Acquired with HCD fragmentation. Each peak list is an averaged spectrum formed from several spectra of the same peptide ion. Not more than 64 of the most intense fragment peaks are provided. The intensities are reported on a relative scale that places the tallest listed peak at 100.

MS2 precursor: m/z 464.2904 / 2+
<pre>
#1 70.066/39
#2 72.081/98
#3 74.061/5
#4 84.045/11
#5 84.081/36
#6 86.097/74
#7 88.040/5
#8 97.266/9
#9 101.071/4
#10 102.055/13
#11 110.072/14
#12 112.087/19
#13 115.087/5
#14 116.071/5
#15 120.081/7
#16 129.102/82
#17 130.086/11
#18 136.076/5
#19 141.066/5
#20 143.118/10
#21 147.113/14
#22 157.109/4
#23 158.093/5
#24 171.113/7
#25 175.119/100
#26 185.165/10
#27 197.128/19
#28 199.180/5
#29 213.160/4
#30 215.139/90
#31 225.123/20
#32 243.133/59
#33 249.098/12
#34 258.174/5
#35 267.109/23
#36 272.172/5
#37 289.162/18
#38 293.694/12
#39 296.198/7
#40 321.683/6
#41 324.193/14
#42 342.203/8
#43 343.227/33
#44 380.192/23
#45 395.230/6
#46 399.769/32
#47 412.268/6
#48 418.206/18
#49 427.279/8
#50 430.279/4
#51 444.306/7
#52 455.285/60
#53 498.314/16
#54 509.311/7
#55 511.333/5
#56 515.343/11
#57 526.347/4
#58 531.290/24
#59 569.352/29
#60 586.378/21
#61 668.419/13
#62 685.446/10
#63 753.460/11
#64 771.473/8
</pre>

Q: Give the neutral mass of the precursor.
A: Subtract 1.00728 from the m/z and multiply the result by 2: 926.566 Da.

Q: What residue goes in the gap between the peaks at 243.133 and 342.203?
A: The distance between the peaks is 99.070, which fits the residue mass of valine (V), 99.068.

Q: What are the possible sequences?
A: ELVAAIRR (secure)

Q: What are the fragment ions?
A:
| m/z | ion |
|---|---|
| 72.08 | imm(V) |
| 84.05 | imm(E-H2O) |
| 86.10 | imm(L/I) |
| 102.06 | a(1) |
| 112.09 | imm(R-NH3) |
| 143.12 | int(VA-CO) |
| 157.11 | y(1)-H2O |
| 158.09 | y(1)-NH3 |
| 171.11 | int(VA) |
| 175.12 | y(1) |
| 185.17 | int(LV-CO) |
| 213.16 | int(LV) |
| 215.14 | a(2) |
| 225.12 | b(2)-H2O |
| 243.13 | b(2) |
| 258.17 | y(4)^2 |
| 293.69 | y(5)^2 |
| 324.19 | b(3)-H2O |
| 342.20 | b(3) |
| 343.23 | y(6)^2 |
| 395.23 | b(4)-H2O |
| 399.77 | y(7)^2 |
| 412.27 | int(AAIR) |
| 427.28 | y(3)-NH3 |
| 444.31 | y(3) |
| 455.29 | precursor-H2O^2 |
| 498.31 | y(4)-NH3 |
| 515.34 | y(4) |
| 569.35 | y(5)-NH3 |
| 586.38 | y(5) |
| 668.42 | y(6)-NH3 |
| 685.45 | y(6) |
| 753.46 | b(7) |

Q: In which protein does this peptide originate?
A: 4-aminobutyrate aminotransferase PuuE (puuE, P50457), residues 219 to 226.